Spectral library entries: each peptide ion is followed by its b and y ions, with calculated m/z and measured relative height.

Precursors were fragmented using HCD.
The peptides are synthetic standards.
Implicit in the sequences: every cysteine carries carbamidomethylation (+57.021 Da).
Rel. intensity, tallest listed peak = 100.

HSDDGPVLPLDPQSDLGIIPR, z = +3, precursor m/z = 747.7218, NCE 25
{821.379, 100} (b8)
{710.893, 92} (y13++)
{548.311, 83} (y10++)
{1095.616, 39} (y10)
{1146.543, 37} (b11)
{708.295, 36} (b7)
{272.172, 21} (y2)
{385.256, 21} (y3)
{555.361, 18} (y5)
{870.504, 17} (y8)
{872.413, 14} (b17++)
{1210.643, 13} (y11)
{1420.779, 13} (y13)
{767.435, 11} (y14++)
{605.825, 10} (y11++)
{411.193, 8} (b8++)
{998.563, 8} (y9)
{668.445, 4} (y6)
{928.955, 4} (b18++)
{305.117, 3} (b6++)
{459.719, 3} (b9++)
{787.360, 3} (b15++)
{1323.727, 3} (y12)
{175.119, 2} (y1)

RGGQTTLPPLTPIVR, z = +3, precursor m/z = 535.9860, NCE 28
{446.784, 100} (y8++)
{714.389, 48} (b7)
{892.561, 24} (y8)
{795.509, 22} (y7)
{601.305, 15} (b6)
{398.258, 9} (y7++)
{484.324, 7} (y4)
{585.372, 5} (y5)
{698.456, 3} (y6)
{242.666, 2} (y4++)
{301.156, 2} (b6++)
{406.225, 2} (b8++)
{357.698, 1} (b7++)
{454.751, 1} (b9++)
{500.258, 1} (b5)

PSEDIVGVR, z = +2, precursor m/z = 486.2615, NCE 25
{874.463, 100} (y8)
{787.431, 60} (y7)
{658.388, 29} (y6)
{185.092, 27} (b2)
{430.277, 27} (y4)
{429.162, 21} (b4)
{543.361, 21} (y5)
{331.209, 19} (y3)
{542.246, 11} (b5)
{314.135, 8} (b3)
{175.119, 6} (y1)
{641.314, 5} (b6)
{797.404, 2} (b8)
{274.187, 1} (y2)
{698.336, 1} (b7)

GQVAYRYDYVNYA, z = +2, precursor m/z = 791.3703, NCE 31
{186.087, 100} (b2)
{253.118, 76} (y2)
{1329.622, 69} (b11)
{953.448, 58} (b8)
{1116.511, 57} (b9)
{1215.579, 53} (b10)
{1226.548, 42} (y9)
{356.193, 28} (b4)
{285.156, 27} (b3)
{1297.585, 14} (y10)
{746.846, 12} (b12++)
{367.161, 11} (y3)
{675.357, 11} (b6)
{558.759, 9} (b9++)
{838.421, 7} (b7)
{1396.653, 7} (y11)
{608.293, 6} (b10++)
{1063.484, 6} (y8)
{477.227, 3} (b8++)
{519.256, 3} (b5)

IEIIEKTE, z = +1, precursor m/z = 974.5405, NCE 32
{243.134, 100} (b2)
{356.218, 97} (b3)
{377.203, 32} (y3)
{827.487, 19} (b7)
{506.246, 17} (y4)
{469.302, 16} (b4)
{619.330, 13} (y5)
{598.345, 8} (b5)
{732.414, 8} (y6)
{726.440, 7} (b6)
{249.108, 5} (y2)

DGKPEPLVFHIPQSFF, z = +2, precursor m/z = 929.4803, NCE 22
{625.298, 100} (y5)
{1233.663, 69} (b11)
{846.941, 64} (b15++)
{871.967, 49} (y15++)
{301.151, 26} (b3)
{836.451, 23} (b8)
{1234.662, 21} (y10)
{773.407, 20} (b14++)
{1022.509, 19} (y8)
{527.246, 18} (b5)
{779.409, 18} (y13++)
{1331.715, 16} (y11)
{729.891, 15} (b13++)
{1557.810, 14} (y13)
{738.382, 11} (y6)
{843.456, 11} (y14++)
{875.441, 11} (y7)
{1120.579, 11} (b10)
{1121.578, 8} (y9)
{983.520, 7} (b9)
{737.383, 6} (b7)
{166.086, 5} (y1)
{313.155, 5} (y2)

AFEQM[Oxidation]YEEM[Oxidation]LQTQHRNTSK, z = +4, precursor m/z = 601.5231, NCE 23
{728.993, 100} (y17+++)
{744.865, 79} (y12++)
{680.344, 58} (y11++)
{219.113, 54} (b2)
{606.826, 54} (y10++)
{1028.465, 46} (y16++)
{550.284, 38} (y9++)
{685.979, 38} (y16+++)
{594.281, 29} (y14+++)
{623.249, 29} (b5)
{643.293, 25} (y15+++)
{723.982, 25} (b17+++)
{809.386, 21} (y13++)
{786.313, 17} (b6)
{348.155, 12} (b3)
{453.898, 12} (y11+++)
{486.254, 12} (y8++)
{890.918, 12} (y14++)
{915.355, 12} (b7)
{476.214, 8} (b4)
{496.912, 8} (y12+++)
{778.016, 8} (y18+++)
{964.435, 8} (y15++)
{539.927, 4} (y13+++)
{1044.398, 4} (b8)

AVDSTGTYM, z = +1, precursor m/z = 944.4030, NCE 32
{286.140, 100} (b3)
{313.122, 86} (y2)
{171.113, 73} (b2)
{373.172, 30} (b4)
{414.169, 26} (y3)
{632.289, 20} (b7)
{531.241, 18} (b6)
{572.238, 8} (y5)
{150.058, 7} (y1)
{471.191, 6} (y4)
{795.352, 4} (b8)
{659.271, 3} (y6)

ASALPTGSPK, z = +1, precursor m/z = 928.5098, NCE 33
{586.320, 100} (y6)
{244.166, 23} (y2)
{331.198, 12} (y3)
{685.352, 11} (b8)
{230.114, 10} (b3)
{699.404, 10} (y7)
{388.219, 9} (y4)
{343.198, 5} (b4)
{489.267, 5} (y5)
{770.441, 4} (y8)
{147.113, 2} (y1)
{857.473, 2} (y9)
{598.320, 1} (b7)

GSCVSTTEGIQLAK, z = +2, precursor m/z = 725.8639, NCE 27
{1047.568, 100} (y10)
{305.091, 36} (b3)
{960.536, 30} (y9)
{859.488, 24} (y8)
{1146.636, 21} (y11)
{629.398, 19} (y6)
{758.441, 17} (y7)
{404.160, 14} (b4)
{459.293, 12} (y4)
{218.150, 9} (y2)
{331.234, 9} (y3)
{147.113, 7} (y1)
{491.192, 7} (b5)
{653.837, 6} (y12++)
{572.377, 3} (y5)
{592.240, 1} (b6)
{693.287, 1} (b7)
{992.435, 1} (b10)
{1233.578, 1} (b12)